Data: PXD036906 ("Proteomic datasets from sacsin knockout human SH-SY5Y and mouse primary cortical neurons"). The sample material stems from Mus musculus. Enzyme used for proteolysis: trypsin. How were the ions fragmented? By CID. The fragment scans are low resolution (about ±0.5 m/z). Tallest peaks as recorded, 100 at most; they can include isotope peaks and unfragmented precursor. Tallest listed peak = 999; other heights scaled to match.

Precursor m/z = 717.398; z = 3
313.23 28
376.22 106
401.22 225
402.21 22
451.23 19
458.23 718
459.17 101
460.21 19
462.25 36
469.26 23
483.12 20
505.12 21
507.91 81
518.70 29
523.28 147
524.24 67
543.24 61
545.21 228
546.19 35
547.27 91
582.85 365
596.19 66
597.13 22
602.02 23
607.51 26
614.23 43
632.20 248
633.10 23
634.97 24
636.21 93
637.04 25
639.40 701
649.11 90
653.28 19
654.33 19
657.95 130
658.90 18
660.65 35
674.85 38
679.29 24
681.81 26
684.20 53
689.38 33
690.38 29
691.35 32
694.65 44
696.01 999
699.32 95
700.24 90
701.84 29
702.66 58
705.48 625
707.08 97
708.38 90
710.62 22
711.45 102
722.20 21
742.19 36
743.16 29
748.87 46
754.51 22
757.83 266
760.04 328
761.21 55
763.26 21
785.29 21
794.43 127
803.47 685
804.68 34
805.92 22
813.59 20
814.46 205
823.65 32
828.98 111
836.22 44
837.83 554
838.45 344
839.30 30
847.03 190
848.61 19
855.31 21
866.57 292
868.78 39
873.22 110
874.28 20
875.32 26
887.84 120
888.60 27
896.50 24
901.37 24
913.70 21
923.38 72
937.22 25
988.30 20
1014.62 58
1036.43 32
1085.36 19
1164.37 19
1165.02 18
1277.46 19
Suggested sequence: (tmt)-QTFFAVIGALLQSSGPER
Match confidence: 99%
Runners-up: nothing close
Cleavages seen: 11 of 17 | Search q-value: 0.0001 | Protein match: Large ribosomal subunit protein mL44 (Mrpl44, Q9CY73) | Location: 193-210 | Protein's organism: Mus musculus
Peaks accounted for:
- 401.22: y(3) +PER
- 458.23: y(4) +G
- 545.21: y(5) +S
- 632.20: y(6) +S
- 873.22: y(8) +LQ
- 699.32: y(14)^2+
- 923.38: b(6)
- 1036.43: b(7) +I
- 547.27: b(8)^2+ +G
- 582.85: b(9)^2+ +A
- 639.40: b(10)^2+ +L
- 696.01: b(11)^2+ +L
- 803.47: b(13)^2+ +QS
- 847.03: b(14)^2+ +S
- 855.31: y(8)-H2O
- 794.43: b(13)-H2O^2+
- 866.57: b(15)-H2O^2+
- 760.04: b(12)^2+ or y(7)
- 711.45: prec-H2O^3+
- 402.21: y(3) 13C
- 546.19: y(5) 13C
- 633.10: y(6) 13C
- 874.28: y(8) 13C